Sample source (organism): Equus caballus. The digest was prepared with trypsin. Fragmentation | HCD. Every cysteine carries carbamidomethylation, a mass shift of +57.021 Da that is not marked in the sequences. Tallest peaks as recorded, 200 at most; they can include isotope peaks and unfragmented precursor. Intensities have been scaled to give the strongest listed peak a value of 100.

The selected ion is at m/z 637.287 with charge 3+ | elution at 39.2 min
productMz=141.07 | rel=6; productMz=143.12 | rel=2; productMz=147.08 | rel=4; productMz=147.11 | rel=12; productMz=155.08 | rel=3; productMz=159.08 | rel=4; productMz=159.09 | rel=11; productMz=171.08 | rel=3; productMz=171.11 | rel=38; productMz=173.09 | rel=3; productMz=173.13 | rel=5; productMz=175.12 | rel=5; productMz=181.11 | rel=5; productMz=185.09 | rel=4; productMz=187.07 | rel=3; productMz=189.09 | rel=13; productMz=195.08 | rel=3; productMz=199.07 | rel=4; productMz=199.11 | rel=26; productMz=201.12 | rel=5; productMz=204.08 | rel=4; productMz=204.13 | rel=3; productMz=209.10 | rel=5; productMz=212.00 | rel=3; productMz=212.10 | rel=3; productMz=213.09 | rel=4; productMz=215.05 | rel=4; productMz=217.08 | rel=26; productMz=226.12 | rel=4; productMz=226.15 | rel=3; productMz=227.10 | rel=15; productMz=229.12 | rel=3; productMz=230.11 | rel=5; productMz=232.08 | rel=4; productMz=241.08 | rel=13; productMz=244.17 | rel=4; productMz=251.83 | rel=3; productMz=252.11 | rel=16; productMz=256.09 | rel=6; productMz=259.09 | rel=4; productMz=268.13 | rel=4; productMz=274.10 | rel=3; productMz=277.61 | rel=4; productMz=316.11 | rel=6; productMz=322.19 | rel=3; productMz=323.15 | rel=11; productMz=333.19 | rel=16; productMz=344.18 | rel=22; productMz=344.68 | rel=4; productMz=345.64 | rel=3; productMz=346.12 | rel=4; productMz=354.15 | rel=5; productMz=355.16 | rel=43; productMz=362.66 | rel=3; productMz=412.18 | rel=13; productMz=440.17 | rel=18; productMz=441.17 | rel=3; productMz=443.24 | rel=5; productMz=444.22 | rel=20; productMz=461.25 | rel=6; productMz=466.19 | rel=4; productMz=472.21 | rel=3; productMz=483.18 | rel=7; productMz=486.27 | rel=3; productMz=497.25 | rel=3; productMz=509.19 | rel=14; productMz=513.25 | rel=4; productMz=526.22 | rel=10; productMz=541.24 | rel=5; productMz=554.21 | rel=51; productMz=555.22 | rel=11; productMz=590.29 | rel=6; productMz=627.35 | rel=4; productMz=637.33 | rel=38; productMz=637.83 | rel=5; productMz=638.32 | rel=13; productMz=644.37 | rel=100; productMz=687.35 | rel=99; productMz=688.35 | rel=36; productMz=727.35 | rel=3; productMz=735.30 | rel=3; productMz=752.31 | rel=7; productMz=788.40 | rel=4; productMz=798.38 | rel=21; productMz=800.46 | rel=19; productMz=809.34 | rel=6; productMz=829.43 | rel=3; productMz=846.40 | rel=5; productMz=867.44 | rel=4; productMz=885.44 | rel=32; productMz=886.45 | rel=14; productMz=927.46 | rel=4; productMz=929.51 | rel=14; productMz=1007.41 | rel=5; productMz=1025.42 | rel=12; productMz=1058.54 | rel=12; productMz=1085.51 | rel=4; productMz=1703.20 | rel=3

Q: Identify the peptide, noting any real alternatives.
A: ACAHNPTGTDPTPEQWK
P(correct): 99%

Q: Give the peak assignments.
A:
y1: 147.11
imm W: 159.09
a2: 204.08
b2: 232.08
internal-GTD-H2O: 256.09
internal-GTD: 274.10
b5 2+: 277.61
internal-AHN: 323.15
y2: 333.19
y5 2+: 344.18
y5 2+ isotope: 344.68
internal-PEQ: 355.16
a4: 412.18
b4: 440.17
b4 isotope: 441.17
y3-H2O: 443.24
y3-NH3: 444.22
y3: 461.25
internal-CAHN: 483.18
a5: 526.22
internal-PEQW: 541.24
b5: 554.21
y4: 590.29
y5: 687.35
y5 isotope: 688.35
b7-NH3: 735.30
b7: 752.31
y6: 788.40
b8: 809.34
y7-H2O: 867.44
y7: 885.44
y7 isotope: 886.45
b10-H2O: 1007.41
b10: 1025.42

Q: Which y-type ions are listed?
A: y1, y2, y3, y4, y5, y6 and y7.

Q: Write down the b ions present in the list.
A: b2, b4, b5, b7, b8 and b10.